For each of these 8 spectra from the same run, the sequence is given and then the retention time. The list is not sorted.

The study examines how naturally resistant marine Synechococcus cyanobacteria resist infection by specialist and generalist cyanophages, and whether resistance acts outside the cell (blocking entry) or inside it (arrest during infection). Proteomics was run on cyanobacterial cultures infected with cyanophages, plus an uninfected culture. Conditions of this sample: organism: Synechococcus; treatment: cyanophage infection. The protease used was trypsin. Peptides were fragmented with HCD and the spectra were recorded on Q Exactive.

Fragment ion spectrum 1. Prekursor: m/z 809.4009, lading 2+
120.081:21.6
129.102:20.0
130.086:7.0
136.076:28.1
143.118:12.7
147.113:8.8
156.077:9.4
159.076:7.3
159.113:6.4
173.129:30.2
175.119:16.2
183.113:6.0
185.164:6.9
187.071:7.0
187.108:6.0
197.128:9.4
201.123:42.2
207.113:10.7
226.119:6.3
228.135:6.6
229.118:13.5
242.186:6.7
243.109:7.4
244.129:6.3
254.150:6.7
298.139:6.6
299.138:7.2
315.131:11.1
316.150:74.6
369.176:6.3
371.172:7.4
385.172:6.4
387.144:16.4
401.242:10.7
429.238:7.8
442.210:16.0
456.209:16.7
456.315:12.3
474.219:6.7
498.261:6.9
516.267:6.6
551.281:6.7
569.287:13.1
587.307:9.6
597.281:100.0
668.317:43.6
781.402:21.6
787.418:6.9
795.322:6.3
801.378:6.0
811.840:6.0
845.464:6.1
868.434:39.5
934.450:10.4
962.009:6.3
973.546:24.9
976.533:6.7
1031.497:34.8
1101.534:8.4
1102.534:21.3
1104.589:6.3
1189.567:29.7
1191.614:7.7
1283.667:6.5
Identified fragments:
- y(1) +H, 156.077
- y(3) +C[Carbamidomethyl]A, 387.144
- y(5) +PL, 597.281
- y(6) +A, 668.317
- y(7) +L, 781.402
- y(8) +S, 868.434
- y(9) +Y, 1031.497
- y(10) +A, 1102.534
- y(11) +S, 1189.567
- b(2) +SL, 201.123
- b(3) +D, 316.150
- b(4) +I, 429.238
- b(5) +S, 516.267
- b(6) +A, 587.307
- b(2)-H2O, 183.113
- b(3)-H2O, 298.139
- b(5)-H2O, 498.261
- b(6)-H2O, 569.287
- a(2), 173.129
- a(4), 401.242
- int(SA), 159.076
- int(LD), 229.118
- int(PLC[Carbamidomethyl]), 371.172
- int(APLC[Carbamidomethyl]), 442.210
- Imm-Y, 136.076
Assignment: SLDISAYSLAPLC[Carbamidomethyl]AH
Confidence: 99%
Alternatives: none close
RT: 185.7 min

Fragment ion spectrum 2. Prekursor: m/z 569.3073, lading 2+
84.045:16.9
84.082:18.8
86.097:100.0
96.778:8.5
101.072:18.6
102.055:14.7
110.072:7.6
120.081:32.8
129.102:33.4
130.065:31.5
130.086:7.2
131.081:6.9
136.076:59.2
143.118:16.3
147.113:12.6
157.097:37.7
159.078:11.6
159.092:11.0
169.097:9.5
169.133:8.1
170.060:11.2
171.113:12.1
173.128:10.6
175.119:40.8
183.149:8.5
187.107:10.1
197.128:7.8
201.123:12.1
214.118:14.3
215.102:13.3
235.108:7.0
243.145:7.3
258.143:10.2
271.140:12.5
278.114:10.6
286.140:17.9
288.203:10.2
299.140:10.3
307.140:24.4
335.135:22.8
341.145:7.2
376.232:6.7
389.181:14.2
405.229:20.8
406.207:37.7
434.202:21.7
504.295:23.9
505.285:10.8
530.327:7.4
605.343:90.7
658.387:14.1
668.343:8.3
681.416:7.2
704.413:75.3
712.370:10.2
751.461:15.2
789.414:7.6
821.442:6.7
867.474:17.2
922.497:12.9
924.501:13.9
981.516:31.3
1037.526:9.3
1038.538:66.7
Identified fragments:
- y(1) +R, 175.119
- y(3) +MV, 405.229
- y(4) +V, 504.295
- y(5) +T, 605.343
- y(6) +V, 704.413
- y(7) +Y, 867.474
- y(8) +G, 924.501
- y(9) +G, 981.516
- y(10) +G, 1038.538
- b(2) +VG, 157.097
- b(3) +G, 214.118
- b(4) +G, 271.140
- b(5) +Y, 434.202
- a(2), 129.102
- a(4), 243.145
- a(5), 406.207
- int(VT-CO), 173.128
- int(VT), 201.123
- int(GGY), 278.114
- int(GGGY), 335.135
- Imm-Y, 136.076
Assignment: VGGGYVTVMVR
Confidence: 99%
Alternatives: none close
RT: 123.2 min

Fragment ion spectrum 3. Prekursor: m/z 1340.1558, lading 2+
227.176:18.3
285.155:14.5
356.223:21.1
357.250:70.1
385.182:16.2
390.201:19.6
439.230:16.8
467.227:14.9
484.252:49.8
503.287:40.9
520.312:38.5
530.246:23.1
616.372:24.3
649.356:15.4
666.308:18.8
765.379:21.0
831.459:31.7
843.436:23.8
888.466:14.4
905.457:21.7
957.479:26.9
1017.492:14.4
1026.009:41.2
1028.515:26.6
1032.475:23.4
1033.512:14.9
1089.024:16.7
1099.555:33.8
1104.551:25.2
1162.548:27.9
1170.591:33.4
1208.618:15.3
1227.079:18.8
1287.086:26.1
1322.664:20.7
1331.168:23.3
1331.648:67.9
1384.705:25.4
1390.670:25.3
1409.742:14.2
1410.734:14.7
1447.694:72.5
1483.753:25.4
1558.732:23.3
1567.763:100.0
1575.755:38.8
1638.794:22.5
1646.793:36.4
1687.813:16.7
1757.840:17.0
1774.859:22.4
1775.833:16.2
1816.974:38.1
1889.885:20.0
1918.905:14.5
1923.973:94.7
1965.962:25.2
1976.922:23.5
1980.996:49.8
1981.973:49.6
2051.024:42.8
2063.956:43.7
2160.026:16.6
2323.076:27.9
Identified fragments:
- y(3) +PLK, 357.250
- y(4) +Y, 520.312
- y(5) +E, 649.356
- y(6) +H[Carbamidomethyl], 843.436
- y(7) +N, 957.479
- y(8) +A, 1028.515
- y(9) +A, 1099.555
- y(10) +A, 1170.591
- y(12) +GY, 1390.670
- y(13) +G, 1447.694
- y(14) +Q, 1575.755
- y(15) +A, 1646.793
- y(16) +Q, 1774.859
- y(17) +D, 1889.885
- y(18) +S, 1976.922
- y(19) +S, 2063.956
- y(19)^2+, 1032.475
- y(20)^2+ +L, 1089.024
- y(21)^2+ +F, 1162.548
- y(22)^2+ +E, 1227.079
- b(2) +LL, 227.176
- b(3) +E, 356.223
- b(4) +F, 503.287
- b(5) +L, 616.372
- b(8) +SSD, 905.457
- b(9) +Q, 1033.512
- b(10) +A, 1104.551
- b(20), 2160.026
- b(21) +Y, 2323.076
- y(14)-NH3, 1558.732
- y(16)-NH3, 1757.840
- parent-H2O^2+, 1331.168
- parent-NH3^2+, 1331.648
- int(QAQG), 385.182
- int(LEF), 390.201
Assignment: LLEFLSSDQAQGGYAAANH[Carbamidomethyl]EYPLK
Confidence: 90%
Alternatives: none close
RT: 169.7 min

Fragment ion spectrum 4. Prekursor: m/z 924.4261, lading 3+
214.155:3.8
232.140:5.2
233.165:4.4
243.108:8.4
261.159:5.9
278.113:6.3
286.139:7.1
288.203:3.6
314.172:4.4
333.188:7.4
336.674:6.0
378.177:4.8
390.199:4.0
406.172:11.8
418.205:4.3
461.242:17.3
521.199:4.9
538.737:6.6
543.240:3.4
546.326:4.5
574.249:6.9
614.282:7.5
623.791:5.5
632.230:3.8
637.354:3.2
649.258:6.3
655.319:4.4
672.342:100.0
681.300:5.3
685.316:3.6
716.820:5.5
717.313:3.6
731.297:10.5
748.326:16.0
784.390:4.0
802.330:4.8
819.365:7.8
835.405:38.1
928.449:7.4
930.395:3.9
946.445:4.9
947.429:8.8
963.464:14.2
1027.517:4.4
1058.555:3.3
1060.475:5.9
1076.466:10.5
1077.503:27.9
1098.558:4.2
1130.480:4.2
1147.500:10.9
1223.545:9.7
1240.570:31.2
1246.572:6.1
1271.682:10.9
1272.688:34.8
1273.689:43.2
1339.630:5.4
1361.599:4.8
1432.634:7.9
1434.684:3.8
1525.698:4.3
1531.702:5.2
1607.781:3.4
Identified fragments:
- y(2) +GR, 232.140
- y(3) +T, 333.188
- y(5) +GA, 461.242
- y(7) +PN, 672.342
- y(7)^2+, 336.674
- y(8) +Y, 835.405
- y(8)^2+, 418.205
- y(9) +Q, 963.464
- y(10) +N, 1077.503
- y(11) +Y, 1240.570
- y(12) +V, 1339.630
- y(14) +DA, 1525.698
- b(3) +AGN, 243.108
- b(4) +Y, 406.172
- b(5) +D, 521.199
- b(6) +Q, 649.258
- b(7) +V, 748.326
- b(8) +A, 819.365
- b(9) +Q, 947.429
- b(10) +E, 1076.466
- b(11) +A, 1147.500
- b(12) +V, 1246.572
- b(13) +D, 1361.599
- b(14) +A, 1432.634
- b(15) +V, 1531.702
- y(7)-NH3, 655.319
- y(9)-NH3, 946.445
- y(10)-NH3, 1060.475
- y(11)-NH3, 1223.545
- b(6)-NH3, 632.230
- b(7)-NH3, 731.297
- b(8)-NH3, 802.330
- b(9)-NH3, 930.395
- b(11)-NH3, 1130.480
- a(4), 378.177
- int(NY), 278.113
- int(AVD), 286.139
Assignment: AGNYDQVAQEAVDAVYNQYPNGATGR
Confidence: 99%
Alternatives: none close
RT: 195.8 min

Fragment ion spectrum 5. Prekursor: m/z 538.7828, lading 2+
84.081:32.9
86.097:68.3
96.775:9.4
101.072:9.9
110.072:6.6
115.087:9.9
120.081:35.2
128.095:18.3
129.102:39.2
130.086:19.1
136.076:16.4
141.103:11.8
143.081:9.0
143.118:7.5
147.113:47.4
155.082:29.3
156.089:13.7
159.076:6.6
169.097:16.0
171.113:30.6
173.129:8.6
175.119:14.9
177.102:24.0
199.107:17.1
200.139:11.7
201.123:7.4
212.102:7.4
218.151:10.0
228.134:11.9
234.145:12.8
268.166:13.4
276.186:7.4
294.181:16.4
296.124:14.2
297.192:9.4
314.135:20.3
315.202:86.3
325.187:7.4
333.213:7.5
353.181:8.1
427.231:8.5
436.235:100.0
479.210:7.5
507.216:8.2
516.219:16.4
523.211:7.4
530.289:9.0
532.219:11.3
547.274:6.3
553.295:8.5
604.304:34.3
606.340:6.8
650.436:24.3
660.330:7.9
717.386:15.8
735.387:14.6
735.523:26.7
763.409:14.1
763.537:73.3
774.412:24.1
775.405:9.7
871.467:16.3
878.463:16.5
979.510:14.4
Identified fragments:
- y(1) +K, 147.113
- y(2) +S, 234.145
- y(3) +V, 333.213
- y(5) +GY, 553.295
- y(8) +DPL, 878.463
- y(9) +T, 979.510
- b(2) +PT, 199.107
- b(3) +D, 314.135
- y(1)-H2O, 129.102
- y(1)-NH3, 130.086
- y(3)-H2O, 315.202
- b(3)-H2O, 296.124
- a(2), 171.113
- int(PLG), 268.166
- Imm-K-NH3, 84.081
- Imm-L/I, 86.097
- Imm-Y, 136.076
Assignment: PTDPLGYVSK
Confidence: 99%
Alternatives: none close
RT: 113.9 min

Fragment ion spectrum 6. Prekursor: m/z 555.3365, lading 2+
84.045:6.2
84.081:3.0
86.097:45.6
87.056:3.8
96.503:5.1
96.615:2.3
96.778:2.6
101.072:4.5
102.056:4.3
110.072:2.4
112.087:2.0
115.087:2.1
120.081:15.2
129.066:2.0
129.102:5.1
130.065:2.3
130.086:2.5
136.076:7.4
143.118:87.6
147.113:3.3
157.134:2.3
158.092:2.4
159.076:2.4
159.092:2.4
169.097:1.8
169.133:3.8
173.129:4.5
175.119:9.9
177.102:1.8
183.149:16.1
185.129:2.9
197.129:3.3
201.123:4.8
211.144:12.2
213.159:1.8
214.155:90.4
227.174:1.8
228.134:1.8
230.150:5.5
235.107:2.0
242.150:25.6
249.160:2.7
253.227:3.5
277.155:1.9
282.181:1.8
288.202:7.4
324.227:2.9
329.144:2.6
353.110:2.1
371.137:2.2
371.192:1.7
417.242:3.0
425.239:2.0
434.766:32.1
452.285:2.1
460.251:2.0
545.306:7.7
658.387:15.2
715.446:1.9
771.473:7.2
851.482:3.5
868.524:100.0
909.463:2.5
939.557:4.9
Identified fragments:
- y(1) +R, 175.119
- y(2) +L, 288.202
- y(3) +E, 417.242
- y(4) +Q, 545.306
- y(5) +L, 658.387
- y(6) +L, 771.473
- y(7) +P, 868.524
- y(7)^2+, 434.766
- y(8) +A, 939.557
- b(2) +[Carbamidomethyl]-LA, 242.150
- b(4) +PL, 452.285
- y(1)-NH3, 158.092
- a(1), 143.118
- a(2), 214.155
- int(AP), 169.097
- int(PL-CO), 183.149
- int(PL), 211.144
- int(LL), 227.174
- int(APL), 282.181
- int(PLL), 324.227
- int(LQE), 371.192
- Imm-E-H2O, 84.045
- Imm-L/I, 86.097
- Imm-Q, 101.072
- Imm-E, 102.056
- Imm-R-NH3, 112.087
Assignment: [Carbamidomethyl]-LAPLLQELR
Confidence: 85%
Alternatives: none close
RT: 163.1 min

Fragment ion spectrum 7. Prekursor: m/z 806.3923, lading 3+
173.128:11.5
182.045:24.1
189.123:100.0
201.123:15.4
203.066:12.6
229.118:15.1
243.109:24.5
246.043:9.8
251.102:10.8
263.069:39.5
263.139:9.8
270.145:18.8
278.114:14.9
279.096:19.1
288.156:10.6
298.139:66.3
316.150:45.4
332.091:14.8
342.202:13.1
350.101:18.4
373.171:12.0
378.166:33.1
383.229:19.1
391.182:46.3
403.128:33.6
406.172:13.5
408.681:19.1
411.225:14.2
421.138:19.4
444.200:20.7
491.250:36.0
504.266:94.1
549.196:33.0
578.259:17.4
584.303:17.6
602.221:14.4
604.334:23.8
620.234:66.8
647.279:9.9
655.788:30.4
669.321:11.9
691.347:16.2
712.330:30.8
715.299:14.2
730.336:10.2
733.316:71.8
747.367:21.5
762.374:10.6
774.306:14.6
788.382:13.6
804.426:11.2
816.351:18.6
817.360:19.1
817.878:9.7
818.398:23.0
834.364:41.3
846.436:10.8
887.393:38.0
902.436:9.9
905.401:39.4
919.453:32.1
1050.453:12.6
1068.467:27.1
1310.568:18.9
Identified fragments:
- y(2) +LG, 189.123
- y(4) +N[Deamidated]S, 391.182
- y(5) +I, 504.266
- b(2) +DM[Oxidation], 263.069
- b(3) +S, 350.101
- b(4) +A, 421.138
- b(5) +Q, 549.196
- b(6) +A, 620.234
- b(7) +L, 733.316
- b(8) +T, 834.364
- b(9) +A, 905.401
- b(10) +Y, 1068.467
- b(12) +NQ, 1310.568
- y(4)-H2O, 373.171
- b(3)-H2O, 332.091
- b(4)-H2O, 403.128
- b(6)-H2O, 602.221
- b(7)-CH4SO, 669.321
- b(8)-H2O, 816.351
- b(9)-H2O, 887.393
- b(10)-H2O, 1050.453
- int(SL-CO), 173.128
- int(SL), 201.123
- int(N[Deamidated]S), 203.066
- int(LD), 229.118
- int(NQ), 243.109
- int(DY-CO), 251.102
- int(YV), 263.139
- int(YN), 278.114
- int(DY), 279.096
- int(IN[Deamidated]S-H2O), 298.139
- int(IN[Deamidated]S), 316.150
- int(LLD), 342.202
- int(DYV), 378.166
- int(YNQ), 406.172
- int(LDYV), 491.250
- b(8)-H2O isotope, 817.360
Assignment: DM[Oxidation]SAQALTAYNQLLDYVIN[Deamidated]SLG
Confidence: 95%
Alternatives: none close
RT: 226.4 min

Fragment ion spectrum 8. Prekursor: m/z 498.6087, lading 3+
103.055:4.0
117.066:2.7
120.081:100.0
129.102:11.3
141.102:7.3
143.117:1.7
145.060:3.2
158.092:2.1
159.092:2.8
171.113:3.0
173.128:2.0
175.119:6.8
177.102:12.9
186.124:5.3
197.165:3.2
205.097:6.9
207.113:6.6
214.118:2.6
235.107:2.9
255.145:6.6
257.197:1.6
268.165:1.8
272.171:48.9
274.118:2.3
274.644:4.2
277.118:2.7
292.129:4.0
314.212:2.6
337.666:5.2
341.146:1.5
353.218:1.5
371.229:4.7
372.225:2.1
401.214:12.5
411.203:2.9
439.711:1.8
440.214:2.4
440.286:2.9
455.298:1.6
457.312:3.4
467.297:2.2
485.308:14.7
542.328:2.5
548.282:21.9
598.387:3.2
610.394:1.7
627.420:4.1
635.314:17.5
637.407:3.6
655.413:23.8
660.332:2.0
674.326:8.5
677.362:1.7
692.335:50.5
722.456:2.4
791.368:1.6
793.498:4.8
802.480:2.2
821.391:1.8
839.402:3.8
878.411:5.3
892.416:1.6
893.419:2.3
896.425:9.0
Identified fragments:
- y(1) +R, 175.119
- y(2) +P, 272.171
- y(3) +E, 401.214
- y(4) +F, 548.282
- y(4)^2+, 274.644
- y(5) +S, 635.314
- y(6) +G, 692.335
- y(7) +F, 839.402
- y(8) +G, 896.425
- b(1) +[Carbamidomethyl]-K, 186.124
- b(3) +VS, 372.225
- b(4) +I, 485.308
- b(5) +L, 598.387
- b(6) +G, 655.413
- b(7) +F, 802.480
- y(1)-NH3, 158.092
- y(2)-NH3, 255.145
- y(6)-H2O, 674.326
- y(6)-H2O^2+, 337.666
- y(7)-H2O, 821.391
- y(7)-H2O^2+, 411.203
- y(8)-H2O, 878.411
- y(8)-H2O^2+, 439.711
- b(2)-NH3, 268.165
- b(4)-H2O, 467.297
- b(6)-H2O, 637.407
- a(2), 257.197
- a(4), 457.312
- a(6), 627.420
- int(GS-CO), 117.066
- int(LG-CO), 143.117
- int(GS), 145.060
- int(LG), 171.113
- int(GF-CO), 177.102
- int(GF), 205.097
- int(SF-CO), 207.113
- int(SF), 235.107
- int(FGS-H2O), 274.118
- int(FE), 277.118
- int(FGS), 292.129
- int(SILG), 371.229
- Imm-F, 120.081
Assignment: [Carbamidomethyl]-KVSILGFGSFEPR
Confidence: 85%
Alternatives: K[Carbamidomethyl]VSILGFGSFEPR (confidence 5%)
RT: 168.2 min